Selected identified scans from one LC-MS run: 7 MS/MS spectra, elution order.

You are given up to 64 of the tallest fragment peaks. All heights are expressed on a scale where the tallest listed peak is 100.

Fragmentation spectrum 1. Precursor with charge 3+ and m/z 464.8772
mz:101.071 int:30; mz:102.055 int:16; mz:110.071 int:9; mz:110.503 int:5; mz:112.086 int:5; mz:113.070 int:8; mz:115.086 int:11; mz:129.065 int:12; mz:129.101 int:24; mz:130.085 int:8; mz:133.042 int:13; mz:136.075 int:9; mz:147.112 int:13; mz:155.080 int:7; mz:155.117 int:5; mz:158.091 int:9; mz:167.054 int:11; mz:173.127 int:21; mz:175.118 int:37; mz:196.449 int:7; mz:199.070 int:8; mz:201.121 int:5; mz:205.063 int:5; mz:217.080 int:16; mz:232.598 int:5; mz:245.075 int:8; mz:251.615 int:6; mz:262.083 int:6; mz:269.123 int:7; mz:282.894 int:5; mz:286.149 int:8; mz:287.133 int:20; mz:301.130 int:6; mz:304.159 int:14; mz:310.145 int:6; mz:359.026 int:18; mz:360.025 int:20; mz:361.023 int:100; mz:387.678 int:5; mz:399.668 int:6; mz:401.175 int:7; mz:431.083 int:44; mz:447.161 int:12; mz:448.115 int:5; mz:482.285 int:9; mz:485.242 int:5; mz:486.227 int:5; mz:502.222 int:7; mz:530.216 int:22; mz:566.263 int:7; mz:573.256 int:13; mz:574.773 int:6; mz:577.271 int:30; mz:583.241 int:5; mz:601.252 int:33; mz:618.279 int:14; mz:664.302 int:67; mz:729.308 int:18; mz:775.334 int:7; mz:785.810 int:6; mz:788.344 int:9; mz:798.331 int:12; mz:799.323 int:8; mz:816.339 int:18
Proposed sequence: DEREAQSIC[+57.0215]ER
Match probability: 0.99
Not ruled out: none in contention
Mods: carbamidomethylation on C9 | Cleavages seen: 9 of 10 | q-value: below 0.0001 | Order taken from the database: D1-E2
Peak identities: 664.30 = y5 | 175.12 = y1 | 601.25 = b5 | 101.07 = imm Q | 577.27 = y4 | 530.22 = b4 | 173.13 = internal SI-CO | 287.13 = y2-NH3 | 729.31 = b6 | 816.34 = b7 | 217.08 = a2 | 102.06 = imm E | 304.16 = y2 | 133.04 = imm C(cam) | 573.26 = a5 | 447.16 = y3-NH3 | 798.33 = b7-H2O | 788.34 = a7 | 158.09 = y1-NH3 | 799.32 = b7-NH3 | 245.08 = b2 | 286.15 = y2-H2O | 775.33 = y6-NH3 | 502.22 = a4 | 566.26 = y9-NH3^2 | 401.18 = b3 | 574.77 = y9^2 | 301.13 = b5^2 | 399.67 = b7-H2O^2 | 112.09 = imm R-NH3 | 485.24 = internal REAQ | 232.60 = y3^2 | 486.23 = internal EREA | 201.12 = internal SI | 387.68 = y6-H2O^2 | 583.24 = b5-H2O

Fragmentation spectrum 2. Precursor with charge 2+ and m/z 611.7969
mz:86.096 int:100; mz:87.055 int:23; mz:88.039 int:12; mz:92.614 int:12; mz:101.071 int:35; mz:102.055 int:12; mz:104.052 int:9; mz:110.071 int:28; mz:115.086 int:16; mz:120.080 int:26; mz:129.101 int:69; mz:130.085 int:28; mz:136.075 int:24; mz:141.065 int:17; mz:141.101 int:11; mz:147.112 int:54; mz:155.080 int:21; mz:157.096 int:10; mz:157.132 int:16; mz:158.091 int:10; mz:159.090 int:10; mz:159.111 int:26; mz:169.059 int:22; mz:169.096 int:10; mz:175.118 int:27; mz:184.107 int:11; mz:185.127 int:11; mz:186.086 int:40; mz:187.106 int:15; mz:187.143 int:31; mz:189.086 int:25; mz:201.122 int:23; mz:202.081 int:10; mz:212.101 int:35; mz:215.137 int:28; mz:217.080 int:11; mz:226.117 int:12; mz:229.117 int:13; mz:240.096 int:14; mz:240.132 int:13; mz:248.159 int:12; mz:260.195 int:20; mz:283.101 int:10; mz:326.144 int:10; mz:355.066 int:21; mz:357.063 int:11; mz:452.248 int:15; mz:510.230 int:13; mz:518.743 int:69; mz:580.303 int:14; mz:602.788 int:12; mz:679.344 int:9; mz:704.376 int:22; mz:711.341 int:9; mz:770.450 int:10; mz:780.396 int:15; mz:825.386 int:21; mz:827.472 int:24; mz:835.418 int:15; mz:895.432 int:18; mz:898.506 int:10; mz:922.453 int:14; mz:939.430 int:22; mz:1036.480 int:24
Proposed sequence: VSPNNMQGFTK
Match probability: 0.99
Not ruled out: none in contention
Mods: none | Cleavages seen: 8 of 10 | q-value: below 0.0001 | Order taken from the database: V1-S2, G8-F9
Peak identities: 518.74 = y9^2 | 129.10 = y1-H2O | 147.11 = y1 | 101.07 = imm Q | 130.09 = y1-NH3 | 159.11 = a2 | 120.08 = imm F | 1036.48 = y9 | 87.06 = imm N | 939.43 = y8 | 825.39 = y7 | 452.25 = y4 | 187.11 = b2 | 580.30 = y5 | 510.23 = y9-NH3^2 | 248.16 = y2 | 602.79 = precursor-H2O^2 | 169.10 = b2-H2O | 326.14 = internal PNN | 711.34 = y6 | 104.05 = imm M

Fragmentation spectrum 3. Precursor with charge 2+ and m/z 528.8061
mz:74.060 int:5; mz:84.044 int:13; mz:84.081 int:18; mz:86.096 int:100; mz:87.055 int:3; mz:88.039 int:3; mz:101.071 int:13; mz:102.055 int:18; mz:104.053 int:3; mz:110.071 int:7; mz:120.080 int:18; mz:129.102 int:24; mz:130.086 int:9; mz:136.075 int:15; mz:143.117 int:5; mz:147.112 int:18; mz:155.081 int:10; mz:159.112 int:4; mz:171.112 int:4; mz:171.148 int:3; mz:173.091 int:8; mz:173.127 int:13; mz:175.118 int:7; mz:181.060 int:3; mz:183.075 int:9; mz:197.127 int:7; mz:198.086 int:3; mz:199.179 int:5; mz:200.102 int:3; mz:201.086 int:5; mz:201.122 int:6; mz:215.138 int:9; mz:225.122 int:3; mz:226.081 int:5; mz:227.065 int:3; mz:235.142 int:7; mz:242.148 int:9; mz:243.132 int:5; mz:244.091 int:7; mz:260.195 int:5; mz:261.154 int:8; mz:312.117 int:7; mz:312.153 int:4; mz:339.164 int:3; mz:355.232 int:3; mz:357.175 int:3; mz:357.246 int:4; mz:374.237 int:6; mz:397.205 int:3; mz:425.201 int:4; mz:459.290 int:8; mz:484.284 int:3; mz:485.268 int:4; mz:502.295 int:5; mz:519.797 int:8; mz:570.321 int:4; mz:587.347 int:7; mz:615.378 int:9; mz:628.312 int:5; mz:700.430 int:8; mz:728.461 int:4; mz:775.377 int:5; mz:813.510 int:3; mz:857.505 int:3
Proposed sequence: QDILQAQLK
Match probability: 0.99
Not ruled out: none in contention
Mods: none | Cleavages seen: 6 of 8 | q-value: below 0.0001 | Order taken from the database: Q1-D2, A6-Q7
Peak identities: 86.10 = imm L/I | 129.10 = y1-H2O | 84.08 = imm K-NH3 | 147.11 = y1 | 101.07 = a1 | 84.04 = imm Q-NH3 | 130.09 = y1-NH3 | 519.80 = precursor-H2O^2 | 459.29 = y4 | 700.43 = y6 | 244.09 = b2 | 587.35 = y5 | 226.08 = b2-H2O | 260.20 = y2 | 570.32 = y5-NH3 | 355.23 = internal ILQ | 813.51 = y7 | 339.16 = b3-H2O | 227.07 = b2-NH3 | 88.04 = imm D | 357.18 = b3

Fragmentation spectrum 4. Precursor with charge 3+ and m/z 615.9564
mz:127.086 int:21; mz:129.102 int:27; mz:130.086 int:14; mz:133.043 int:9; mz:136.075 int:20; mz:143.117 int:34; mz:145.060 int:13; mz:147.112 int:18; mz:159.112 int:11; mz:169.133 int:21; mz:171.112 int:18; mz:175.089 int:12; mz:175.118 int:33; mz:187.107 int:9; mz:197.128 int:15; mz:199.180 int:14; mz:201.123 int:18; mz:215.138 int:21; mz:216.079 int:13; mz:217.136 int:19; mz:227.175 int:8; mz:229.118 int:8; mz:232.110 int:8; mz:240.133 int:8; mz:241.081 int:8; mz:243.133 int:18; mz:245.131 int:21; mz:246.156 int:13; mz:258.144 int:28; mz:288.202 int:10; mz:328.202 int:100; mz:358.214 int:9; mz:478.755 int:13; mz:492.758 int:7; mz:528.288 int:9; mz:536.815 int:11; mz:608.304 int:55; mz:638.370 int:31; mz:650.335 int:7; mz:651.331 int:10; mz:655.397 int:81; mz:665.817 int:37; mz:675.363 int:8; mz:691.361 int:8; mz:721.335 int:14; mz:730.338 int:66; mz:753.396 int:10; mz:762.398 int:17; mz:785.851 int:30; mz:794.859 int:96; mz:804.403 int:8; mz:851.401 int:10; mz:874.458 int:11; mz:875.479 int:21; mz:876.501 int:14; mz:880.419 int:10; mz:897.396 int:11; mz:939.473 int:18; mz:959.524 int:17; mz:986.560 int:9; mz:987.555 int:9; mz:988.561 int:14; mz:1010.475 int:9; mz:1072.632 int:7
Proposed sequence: SGLEEDC[+57.0215]VWDPNRIR
Match probability: 0.99
Not ruled out: none in contention
Mods: carbamidomethylation on C7 | Cleavages seen: 10 of 14 | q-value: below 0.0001 | Order taken from the database: S1-G2, W9-D10, P11-R13
Peak identities: 328.20 = y5^2 | 794.86 = y12^2 | 655.40 = y5 | 730.34 = y11^2 | 608.30 = y9^2 | 665.82 = y10^2 | 143.12 = internal GL-CO | 175.12 = y1 | 638.37 = y5-NH3 | 785.85 = y12-H2O^2 | 258.14 = b3 | 215.14 = internal LE-CO | 939.47 = y7-NH3 | 171.11 = internal GL | 243.13 = internal LE | 721.34 = y11-H2O^2 | 478.76 = y7^2 | 145.06 = b2 | 753.40 = y6-NH3 | 851.40 = y13^2 | 288.20 = y2 | 133.04 = imm C(cam) | 528.29 = y8^2 | 240.13 = b3-H2O

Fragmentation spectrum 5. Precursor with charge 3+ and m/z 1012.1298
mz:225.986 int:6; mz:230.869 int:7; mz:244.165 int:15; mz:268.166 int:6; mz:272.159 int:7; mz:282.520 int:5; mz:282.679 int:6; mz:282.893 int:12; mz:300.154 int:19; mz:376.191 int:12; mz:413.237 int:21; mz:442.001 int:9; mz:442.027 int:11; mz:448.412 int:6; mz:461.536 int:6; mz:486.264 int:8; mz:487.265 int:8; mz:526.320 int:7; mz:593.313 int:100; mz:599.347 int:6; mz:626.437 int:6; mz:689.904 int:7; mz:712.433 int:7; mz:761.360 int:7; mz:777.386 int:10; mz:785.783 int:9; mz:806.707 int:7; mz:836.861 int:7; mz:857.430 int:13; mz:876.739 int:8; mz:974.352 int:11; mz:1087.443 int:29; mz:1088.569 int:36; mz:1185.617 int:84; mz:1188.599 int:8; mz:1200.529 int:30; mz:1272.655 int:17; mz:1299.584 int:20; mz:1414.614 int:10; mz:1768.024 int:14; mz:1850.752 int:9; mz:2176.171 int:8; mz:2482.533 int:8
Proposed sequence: AMSEDTHSDLIVDC[+57.0215]STSPPTLSNTVSNR
Match probability: 0.90
Not ruled out: none in contention
Mods: carbamidomethylation on C14 | Cleavages seen: 10 of 27 | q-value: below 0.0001 | Order taken from the database: A1-D9, C14-T16, P19-L21, S22-V25, S26-R28
Peak identities: 593.31 = y11^2 | 1185.62 = y11 | 1088.57 = y10 | 1200.53 = b11 | 1087.44 = b10 | 1299.58 = b12 | 1272.66 = y12 | 376.19 = y3 | 974.35 = b9 | 1414.61 = b13 | 777.39 = y7 | 487.27 = y9-H2O^2

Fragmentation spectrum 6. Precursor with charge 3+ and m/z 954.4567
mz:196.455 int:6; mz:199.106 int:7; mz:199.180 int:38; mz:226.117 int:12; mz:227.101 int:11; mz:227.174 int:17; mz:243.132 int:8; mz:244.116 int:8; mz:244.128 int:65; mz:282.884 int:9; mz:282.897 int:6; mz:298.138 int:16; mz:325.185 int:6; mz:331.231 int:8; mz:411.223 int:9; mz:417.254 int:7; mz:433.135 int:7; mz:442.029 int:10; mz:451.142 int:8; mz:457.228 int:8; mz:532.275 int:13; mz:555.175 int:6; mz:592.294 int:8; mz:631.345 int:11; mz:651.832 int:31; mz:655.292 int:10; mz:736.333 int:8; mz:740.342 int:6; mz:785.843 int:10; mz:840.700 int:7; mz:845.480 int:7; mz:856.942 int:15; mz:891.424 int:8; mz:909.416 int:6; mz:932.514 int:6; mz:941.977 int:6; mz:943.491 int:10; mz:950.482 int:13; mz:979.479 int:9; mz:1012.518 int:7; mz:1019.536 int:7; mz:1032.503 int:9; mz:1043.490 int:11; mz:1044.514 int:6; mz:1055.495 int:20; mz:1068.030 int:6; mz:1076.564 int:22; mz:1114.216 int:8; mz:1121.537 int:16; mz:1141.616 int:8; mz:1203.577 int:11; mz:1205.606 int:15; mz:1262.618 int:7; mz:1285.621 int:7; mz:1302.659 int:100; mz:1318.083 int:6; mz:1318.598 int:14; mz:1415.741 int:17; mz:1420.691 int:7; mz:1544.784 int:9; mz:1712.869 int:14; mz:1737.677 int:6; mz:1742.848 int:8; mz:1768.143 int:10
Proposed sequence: LIDDYGVEDEPAELPEGSSLTVDNKR
Match probability: 0.99
Not ruled out: none in contention
Mods: none | Cleavages seen: 16 of 25 | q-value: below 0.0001 | Order taken from the database: G6-V7, E8-E10, P11-A12, L20-T21, N24-R26
Peak identities: 1302.66 = y12 | 199.18 = a2 | 651.83 = y12^2 | 1076.56 = y10 | 227.17 = b2 | 1415.74 = y13 | 298.14 = internal EPA | 1121.54 = y21^2 | 856.94 = y16^2 | 1205.61 = y11 | 1712.87 = y16 | 532.28 = y4 | 1043.49 = y19^2 | 631.35 = y5 | 227.10 = internal EP | 1544.78 = y14 | 411.22 = internal PAEL | 451.14 = internal DDYG | 243.13 = internal EL | 457.23 = b4 | 1019.54 = y9 | 845.48 = y7 | 417.25 = y3 | 1285.62 = y12-NH3 | 199.11 = internal EP-CO | 932.51 = y8 | 1318.08 = y24^2

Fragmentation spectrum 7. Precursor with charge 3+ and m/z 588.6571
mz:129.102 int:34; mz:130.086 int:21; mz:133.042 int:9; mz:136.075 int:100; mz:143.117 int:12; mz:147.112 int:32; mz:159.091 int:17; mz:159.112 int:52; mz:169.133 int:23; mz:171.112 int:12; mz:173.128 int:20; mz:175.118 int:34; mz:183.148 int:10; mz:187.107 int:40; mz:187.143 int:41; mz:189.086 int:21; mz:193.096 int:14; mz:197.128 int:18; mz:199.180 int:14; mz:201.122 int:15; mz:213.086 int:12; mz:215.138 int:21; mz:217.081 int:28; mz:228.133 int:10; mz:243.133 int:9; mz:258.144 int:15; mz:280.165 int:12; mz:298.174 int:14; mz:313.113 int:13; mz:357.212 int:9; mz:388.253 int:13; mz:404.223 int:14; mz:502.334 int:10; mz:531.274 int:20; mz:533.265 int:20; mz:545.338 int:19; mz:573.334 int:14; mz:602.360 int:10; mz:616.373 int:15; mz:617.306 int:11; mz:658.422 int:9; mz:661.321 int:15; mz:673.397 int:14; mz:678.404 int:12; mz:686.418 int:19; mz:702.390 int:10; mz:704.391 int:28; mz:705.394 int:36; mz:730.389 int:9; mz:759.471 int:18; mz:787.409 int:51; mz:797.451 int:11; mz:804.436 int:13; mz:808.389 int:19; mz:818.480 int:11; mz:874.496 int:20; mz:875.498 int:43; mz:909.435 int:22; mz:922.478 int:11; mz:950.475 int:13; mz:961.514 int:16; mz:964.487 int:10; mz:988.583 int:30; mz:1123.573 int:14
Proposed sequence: MRIESLGYQLNALQK
Match probability: 0.90
Not ruled out: none in contention
Mods: none | Cleavages seen: 9 of 14 | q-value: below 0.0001 | Order taken from the database: M1-I3, E4-S5, N11-A12, L13-Q14
Peak identities: 136.08 = imm Y | 787.41 = b7 | 129.10 = y1-H2O | 147.11 = y1 | 130.09 = y1-NH3 | 686.42 = y6 | 258.14 = y2-NH3 | 201.12 = b3^2 | 573.33 = y5 | 388.25 = y3 | 950.48 = b8 | 617.31 = b5 | 922.48 = a8 | 797.45 = y7-NH3 | 702.39 = a6 | 730.39 = b6

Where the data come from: The sample analysed here came from Sparus aurata. Sample details: material: skin mucus; treatment: repeated net-handling. The peptides come from proteins digested with trypsin. The measurements were made on Q Exactive.